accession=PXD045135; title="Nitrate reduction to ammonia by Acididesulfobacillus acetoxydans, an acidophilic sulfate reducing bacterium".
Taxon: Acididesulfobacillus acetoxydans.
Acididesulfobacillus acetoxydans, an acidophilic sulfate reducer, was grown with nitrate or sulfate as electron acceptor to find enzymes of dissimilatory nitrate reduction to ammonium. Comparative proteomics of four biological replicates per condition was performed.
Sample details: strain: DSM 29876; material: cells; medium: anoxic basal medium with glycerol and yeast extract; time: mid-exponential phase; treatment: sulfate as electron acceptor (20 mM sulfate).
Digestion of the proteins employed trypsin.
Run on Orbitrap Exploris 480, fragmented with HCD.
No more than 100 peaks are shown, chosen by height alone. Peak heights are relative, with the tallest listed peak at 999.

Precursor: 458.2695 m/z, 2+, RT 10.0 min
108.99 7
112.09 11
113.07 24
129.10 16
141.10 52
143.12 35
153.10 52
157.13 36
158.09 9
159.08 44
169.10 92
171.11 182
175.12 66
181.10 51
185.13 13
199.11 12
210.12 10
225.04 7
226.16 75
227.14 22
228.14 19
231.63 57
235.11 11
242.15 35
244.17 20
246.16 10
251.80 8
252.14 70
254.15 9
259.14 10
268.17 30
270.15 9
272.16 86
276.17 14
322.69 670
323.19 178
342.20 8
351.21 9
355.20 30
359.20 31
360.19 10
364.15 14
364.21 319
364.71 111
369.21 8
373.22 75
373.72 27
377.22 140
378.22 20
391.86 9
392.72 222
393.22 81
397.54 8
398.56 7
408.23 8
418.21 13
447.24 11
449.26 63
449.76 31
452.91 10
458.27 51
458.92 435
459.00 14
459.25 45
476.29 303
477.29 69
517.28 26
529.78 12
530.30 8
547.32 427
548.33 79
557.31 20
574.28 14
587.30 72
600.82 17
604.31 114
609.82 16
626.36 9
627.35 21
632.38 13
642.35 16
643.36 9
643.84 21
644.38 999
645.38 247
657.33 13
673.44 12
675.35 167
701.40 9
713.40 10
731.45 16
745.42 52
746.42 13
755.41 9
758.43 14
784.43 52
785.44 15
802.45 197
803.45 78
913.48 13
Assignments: 112.09 = R-17 immonium, 141.10 = internal PA-28, 143.12 = a2, 153.10 = b2-18, 158.09 = y1-17, 159.08 = internal GT, 169.10 = internal PA, 171.11 = b2, 175.12 = y1, 181.10 = internal TP-18, 199.11 = internal TP, 244.17 = a3, 252.14 = internal TPA-18, 254.15 = b3-18, 259.14 = y2-17, 268.17 = internal PAV, 270.15 = internal TPA, 272.16 = b3, 276.17 = y2, 322.69 = y6^2+, 323.19 = y6^2+ isotope, 351.21 = b4-18, 360.19 = y3-17, 364.21 = y7-18^2+, 364.71 = y7-18^2+ isotope, 369.21 = b4, 373.22 = y7^2+, 373.72 = y7^2+ isotope, 377.22 = y3, 378.22 = y3 isotope, 392.72 = y8-18^2+, 393.22 = y8-18^2+ isotope, 449.26 = precursor-18^2+, 449.76 = precursor-18^2+ isotope, 458.27 = y4-18, 476.29 = y4, 477.29 = y4 isotope, 530.30 = y5-17, 547.32 = y5, 548.33 = y5 isotope, 627.35 = y6-17, 644.38 = y6, 645.38 = y6 isotope, 745.42 = y7, 746.42 = y7 isotope, 784.43 = y8-18, 785.44 = y8-18 isotope, 802.45 = y8, 803.45 = y8 isotope
Sequence: LGTPAVTTR
Confidence in the match: 99%
Mods: none
Chemical formula: C39H70N12O13
Calculated monoisotopic mass: 914.5185 Da
Matched intensity: 77%
Cleavages seen: 8 of 8
Protein: Serine hydroxymethyltransferase (glyA, A0A8S0W6D0)
Organism: Acididesulfobacillus acetoxydans
Neutral mass: 914.524 Da
Residues whose order the peaks leave open: none
Looks chimeric with: AGIASVENR/2 at m/z 458.75, with 242.15 = b3, 418.21 = y3, 517.28 = y4, 604.31 = y5, 675.35 = y6